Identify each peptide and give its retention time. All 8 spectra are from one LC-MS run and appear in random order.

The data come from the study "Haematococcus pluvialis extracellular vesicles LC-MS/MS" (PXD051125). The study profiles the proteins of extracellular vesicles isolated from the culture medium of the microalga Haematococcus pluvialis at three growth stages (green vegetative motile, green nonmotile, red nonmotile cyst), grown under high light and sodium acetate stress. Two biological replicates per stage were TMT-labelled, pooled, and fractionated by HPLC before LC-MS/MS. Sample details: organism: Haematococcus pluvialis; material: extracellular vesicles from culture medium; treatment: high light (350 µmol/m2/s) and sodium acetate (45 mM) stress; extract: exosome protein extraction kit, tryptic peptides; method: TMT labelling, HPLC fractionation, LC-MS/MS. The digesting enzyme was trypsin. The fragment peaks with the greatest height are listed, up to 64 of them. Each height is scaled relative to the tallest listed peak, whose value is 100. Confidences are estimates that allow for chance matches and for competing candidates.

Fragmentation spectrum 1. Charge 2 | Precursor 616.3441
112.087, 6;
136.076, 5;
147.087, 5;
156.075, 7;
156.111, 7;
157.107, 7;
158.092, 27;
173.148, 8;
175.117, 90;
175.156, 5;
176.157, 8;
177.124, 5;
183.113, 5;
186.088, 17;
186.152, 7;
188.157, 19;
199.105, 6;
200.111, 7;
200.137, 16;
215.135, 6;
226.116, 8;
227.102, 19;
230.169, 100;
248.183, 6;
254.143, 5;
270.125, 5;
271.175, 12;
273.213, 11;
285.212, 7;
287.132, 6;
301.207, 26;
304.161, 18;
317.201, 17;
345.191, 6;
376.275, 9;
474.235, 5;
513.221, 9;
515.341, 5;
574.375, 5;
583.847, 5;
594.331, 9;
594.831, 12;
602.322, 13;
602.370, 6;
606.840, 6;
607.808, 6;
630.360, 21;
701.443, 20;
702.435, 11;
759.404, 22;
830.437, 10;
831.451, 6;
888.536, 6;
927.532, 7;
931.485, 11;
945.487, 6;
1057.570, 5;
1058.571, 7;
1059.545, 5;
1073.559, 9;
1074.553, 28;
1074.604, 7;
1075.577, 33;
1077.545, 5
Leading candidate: [TMT6plex]-ATLDEANIR
Match probability: 98%
Labelled peaks:
175.117 → y1
602.322 → y5
931.485 → y8
301.207 → b1
515.341 → b3
630.360 → b4
759.404 → b5
830.437 → b6
1057.570 → b8
157.107 → y1-H2O
158.092 → y1-NH3
271.175 → y2-NH3
273.213 → a1
602.370 → a4
112.087 → R-NH3 immonium
230.169 → tag ion
Elution time: 22.4 minutes

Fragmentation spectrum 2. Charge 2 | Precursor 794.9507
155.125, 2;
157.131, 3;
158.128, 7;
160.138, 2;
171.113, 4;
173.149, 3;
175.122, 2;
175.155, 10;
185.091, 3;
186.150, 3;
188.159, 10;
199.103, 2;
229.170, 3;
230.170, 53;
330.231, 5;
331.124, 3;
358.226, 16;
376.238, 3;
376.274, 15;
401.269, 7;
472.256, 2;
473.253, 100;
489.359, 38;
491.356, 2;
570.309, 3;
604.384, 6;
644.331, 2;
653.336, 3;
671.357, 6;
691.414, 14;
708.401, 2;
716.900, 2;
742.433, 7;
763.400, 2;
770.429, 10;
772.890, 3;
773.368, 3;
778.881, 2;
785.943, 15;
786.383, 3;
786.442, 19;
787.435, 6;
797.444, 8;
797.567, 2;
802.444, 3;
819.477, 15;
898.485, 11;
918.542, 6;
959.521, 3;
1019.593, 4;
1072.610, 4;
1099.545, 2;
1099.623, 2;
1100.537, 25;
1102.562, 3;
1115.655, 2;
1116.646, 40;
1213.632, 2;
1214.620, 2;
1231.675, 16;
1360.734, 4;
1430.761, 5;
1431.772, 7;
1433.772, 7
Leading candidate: [TMT6plex]-QDPTVQSDIK[TMT6plex]
Match probability: 99%
Labelled peaks:
376.274 → y1
489.359 → y2
604.384 → y3
691.414 → y4
819.477 → y5
918.542 → y6
1019.593 → y7
1116.646 → y8
1231.675 → y9
358.226 → b1
473.253 → b2
570.309 → b3
671.357 → b4
770.429 → b5
898.485 → b6
1100.537 → b8
1213.632 → b9
802.444 → y5-NH3
1099.623 → y8-NH3
653.336 → b4-H2O
330.231 → a1
742.433 → a5
785.943 → p-H2O++
786.442 → p-NH3++
331.124 → internal QSD
230.170 → tag ion
Elution time: 22.1 minutes

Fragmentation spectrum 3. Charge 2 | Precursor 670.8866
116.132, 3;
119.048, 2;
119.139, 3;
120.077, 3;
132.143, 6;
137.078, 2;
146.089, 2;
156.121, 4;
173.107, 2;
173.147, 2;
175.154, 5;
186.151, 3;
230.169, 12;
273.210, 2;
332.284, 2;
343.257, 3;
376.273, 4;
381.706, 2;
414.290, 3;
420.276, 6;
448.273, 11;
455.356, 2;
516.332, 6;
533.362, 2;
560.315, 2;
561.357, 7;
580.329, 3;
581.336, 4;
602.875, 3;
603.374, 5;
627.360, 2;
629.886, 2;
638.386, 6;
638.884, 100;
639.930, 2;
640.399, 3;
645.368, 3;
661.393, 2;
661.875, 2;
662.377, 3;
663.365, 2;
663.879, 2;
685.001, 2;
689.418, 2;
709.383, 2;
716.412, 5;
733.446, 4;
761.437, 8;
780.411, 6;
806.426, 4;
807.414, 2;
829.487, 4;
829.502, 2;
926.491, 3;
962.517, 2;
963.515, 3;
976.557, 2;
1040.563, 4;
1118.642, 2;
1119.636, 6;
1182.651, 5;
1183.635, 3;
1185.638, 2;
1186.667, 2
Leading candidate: [TMT6plex]-AFIAEGM[Oxidation]K[TMT6plex]
Match probability: 99%
Labelled peaks:
376.273 → y1
580.329 → y3
709.383 → y4
780.411 → y5
1040.563 → y7
448.273 → b2
561.357 → b3
761.437 → b5
516.332 → y3-CH4SO
716.412 → y5-CH4SO
381.706 → y5-H2O++
976.557 → y7-CH4SO
273.210 → a1
420.276 → a2
533.362 → a3
733.446 → a5
638.884 → p-CH4SO++
661.875 → p-H2O++
662.377 → p-NH3++
230.169 → tag ion
Elution time: 28.9 minutes

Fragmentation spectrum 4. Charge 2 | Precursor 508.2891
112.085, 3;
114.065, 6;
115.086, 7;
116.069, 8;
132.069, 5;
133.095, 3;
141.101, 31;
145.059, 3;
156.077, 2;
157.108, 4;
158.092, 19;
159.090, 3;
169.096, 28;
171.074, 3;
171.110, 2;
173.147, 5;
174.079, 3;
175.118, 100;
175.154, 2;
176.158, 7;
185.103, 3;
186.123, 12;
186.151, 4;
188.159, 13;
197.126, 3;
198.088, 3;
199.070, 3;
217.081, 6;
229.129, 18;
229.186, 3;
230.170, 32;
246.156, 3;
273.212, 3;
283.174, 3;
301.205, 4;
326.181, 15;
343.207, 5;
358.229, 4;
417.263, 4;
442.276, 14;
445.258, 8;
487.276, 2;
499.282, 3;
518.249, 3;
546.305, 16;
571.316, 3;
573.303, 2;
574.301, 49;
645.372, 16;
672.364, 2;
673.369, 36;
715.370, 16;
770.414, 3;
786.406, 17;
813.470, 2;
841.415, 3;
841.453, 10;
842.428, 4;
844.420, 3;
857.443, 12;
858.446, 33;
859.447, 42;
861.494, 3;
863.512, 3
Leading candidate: [TMT6plex]-AGSEVPAR
Match probability: 99%
Labelled peaks:
175.118 → y1
246.156 → y2
343.207 → y3
442.276 → y4
571.316 → y5
715.370 → y7
301.205 → b1
358.229 → b2
445.258 → b3
574.301 → b4
673.369 → b5
770.414 → b6
841.453 → b7
157.108 → y1-H2O
158.092 → y1-NH3
229.129 → y2-NH3
326.181 → y3-NH3
273.212 → a1
417.263 → a3
546.305 → a4
645.372 → a5
499.282 → p-H2O++
141.101 → internal PA-CO
145.059 → internal GS
169.096 → internal PA
197.126 → internal VP
199.070 → internal SE-H2O
217.081 → internal SE
112.085 → R-NH3 immonium
230.170 → tag ion
Elution time: 10.6 minutes

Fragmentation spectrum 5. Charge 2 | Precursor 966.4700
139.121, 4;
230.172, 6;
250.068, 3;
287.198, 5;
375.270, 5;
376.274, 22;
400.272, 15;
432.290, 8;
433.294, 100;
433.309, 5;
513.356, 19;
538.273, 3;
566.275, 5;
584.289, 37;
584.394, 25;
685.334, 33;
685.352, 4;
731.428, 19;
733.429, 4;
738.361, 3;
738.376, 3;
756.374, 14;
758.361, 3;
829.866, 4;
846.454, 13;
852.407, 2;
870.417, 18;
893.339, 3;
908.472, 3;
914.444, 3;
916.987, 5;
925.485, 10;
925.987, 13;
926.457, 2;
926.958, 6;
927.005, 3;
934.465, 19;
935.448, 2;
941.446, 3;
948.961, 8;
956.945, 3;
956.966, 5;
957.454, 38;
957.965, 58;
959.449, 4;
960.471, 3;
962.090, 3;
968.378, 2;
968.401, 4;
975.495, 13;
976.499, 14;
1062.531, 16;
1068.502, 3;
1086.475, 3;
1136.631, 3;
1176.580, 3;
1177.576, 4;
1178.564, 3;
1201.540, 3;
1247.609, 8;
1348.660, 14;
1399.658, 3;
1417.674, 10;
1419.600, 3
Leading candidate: [TMT6plex]-GILAM[Oxidation]DESNATC[Trioxidation]GK[TMT6plex]
Match probability: 90%
Labelled peaks:
376.274 → y1
433.294 → y2
584.289 → y3
685.334 → y4
756.374 → y5
870.417 → y6
957.454 → y7
1086.475 → y8
1419.600 → y11
400.272 → b2
513.356 → b3
584.394 → b4
731.428 → b5
846.454 → b6
975.495 → b7
1062.531 → b8
1176.580 → b9
1247.609 → b10
1348.660 → b11
566.275 → y3-H2O
738.361 → y5-H2O
852.407 → y6-H2O
957.965 → p-NH3++
976.499 → b7 M+1
Elution time: 31.5 minutes

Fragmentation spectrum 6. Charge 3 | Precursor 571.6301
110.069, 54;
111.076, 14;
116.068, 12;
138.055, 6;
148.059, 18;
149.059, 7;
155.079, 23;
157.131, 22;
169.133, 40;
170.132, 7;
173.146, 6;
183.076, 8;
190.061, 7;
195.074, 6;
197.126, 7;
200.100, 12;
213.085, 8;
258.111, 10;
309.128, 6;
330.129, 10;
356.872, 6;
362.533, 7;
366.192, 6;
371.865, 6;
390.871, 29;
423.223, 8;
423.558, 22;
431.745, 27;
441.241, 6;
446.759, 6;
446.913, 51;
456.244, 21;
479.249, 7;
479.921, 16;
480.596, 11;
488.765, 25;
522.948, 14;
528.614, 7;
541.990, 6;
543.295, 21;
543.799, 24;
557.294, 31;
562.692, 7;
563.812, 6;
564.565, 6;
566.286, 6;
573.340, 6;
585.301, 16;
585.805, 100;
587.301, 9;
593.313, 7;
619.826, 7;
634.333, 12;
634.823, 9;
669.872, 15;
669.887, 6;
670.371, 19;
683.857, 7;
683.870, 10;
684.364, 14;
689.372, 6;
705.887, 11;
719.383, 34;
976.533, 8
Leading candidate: [TMT6plex]-C[Carbamidomethyl]K[TMT6plex]DNHGPVAQE
Match probability: 99%
Labelled peaks:
148.059 → y1
431.745 → b3++
976.533 → b4
488.765 → b4++
557.294 → b5++
585.805 → b6++
634.333 → b7++
683.870 → b8++
719.383 → b9++
330.129 → y3-NH3
309.128 → internal NHG
110.069 → H immonium
Elution time: 10.3 minutes

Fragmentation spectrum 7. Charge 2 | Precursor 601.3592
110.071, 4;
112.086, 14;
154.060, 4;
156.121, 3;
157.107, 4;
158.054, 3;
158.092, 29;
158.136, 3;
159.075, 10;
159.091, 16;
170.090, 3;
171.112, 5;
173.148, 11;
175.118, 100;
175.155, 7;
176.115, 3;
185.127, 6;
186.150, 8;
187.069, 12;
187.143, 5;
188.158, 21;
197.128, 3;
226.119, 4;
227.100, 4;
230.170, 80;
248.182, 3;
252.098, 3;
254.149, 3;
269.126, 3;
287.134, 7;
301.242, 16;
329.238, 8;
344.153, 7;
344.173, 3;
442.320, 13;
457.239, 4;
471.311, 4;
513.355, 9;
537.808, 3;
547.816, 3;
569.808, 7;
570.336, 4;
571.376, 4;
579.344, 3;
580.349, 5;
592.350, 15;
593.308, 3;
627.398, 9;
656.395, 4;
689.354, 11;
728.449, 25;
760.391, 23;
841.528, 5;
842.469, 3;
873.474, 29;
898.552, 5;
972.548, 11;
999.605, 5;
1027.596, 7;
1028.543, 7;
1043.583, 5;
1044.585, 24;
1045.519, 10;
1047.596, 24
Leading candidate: [TMT6plex]-VLAGGTIGER
Match probability: 99%
Labelled peaks:
175.118 → y1
689.354 → y7
760.391 → y8
873.474 → y9
329.238 → b1
442.320 → b2
513.355 → b3
627.398 → b5
728.449 → b6
841.528 → b7
898.552 → b8
1027.596 → b9
157.107 → y1-H2O
158.092 → y1-NH3
287.134 → y2-NH3
344.153 → y3-NH3
457.239 → y4-NH3
301.242 → a1
999.605 → a9
592.350 → p-H2O++
159.075 → internal GT
171.112 → internal IG
185.127 → internal LA
187.069 → internal GE
112.086 → R-NH3 immonium
230.170 → tag ion
Elution time: 26.2 minutes

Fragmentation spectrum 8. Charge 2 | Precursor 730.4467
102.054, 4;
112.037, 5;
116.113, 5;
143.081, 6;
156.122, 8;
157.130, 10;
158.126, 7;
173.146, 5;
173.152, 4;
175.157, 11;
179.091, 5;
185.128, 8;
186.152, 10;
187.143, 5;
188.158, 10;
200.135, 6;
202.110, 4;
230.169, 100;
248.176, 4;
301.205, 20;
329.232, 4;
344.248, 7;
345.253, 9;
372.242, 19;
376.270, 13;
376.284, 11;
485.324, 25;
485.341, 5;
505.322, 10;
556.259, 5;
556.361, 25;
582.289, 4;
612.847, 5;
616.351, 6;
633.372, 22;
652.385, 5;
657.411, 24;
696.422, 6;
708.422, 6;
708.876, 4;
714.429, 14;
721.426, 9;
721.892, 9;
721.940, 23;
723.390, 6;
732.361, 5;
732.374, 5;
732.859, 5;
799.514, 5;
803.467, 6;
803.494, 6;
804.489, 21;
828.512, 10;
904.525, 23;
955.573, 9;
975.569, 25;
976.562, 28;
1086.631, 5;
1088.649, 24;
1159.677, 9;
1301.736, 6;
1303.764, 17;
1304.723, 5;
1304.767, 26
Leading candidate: [TMT6plex]-AAIATGLQEK[TMT6plex]
Match probability: 99%
Labelled peaks:
376.270 → y1
505.322 → y2
633.372 → y3
803.467 → y5
904.525 → y6
975.569 → y7
1088.649 → y8
1159.677 → y9
301.205 → b1
372.242 → b2
485.324 → b3
556.361 → b4
657.411 → b5
714.429 → b6
955.573 → b8
616.351 → y3-NH3
696.422 → b6-H2O
344.248 → a2
721.426 → p-H2O++
721.940 → p-NH3++
185.128 → internal AI
102.054 → E immonium
230.169 → tag ion
Elution time: 29.1 minutes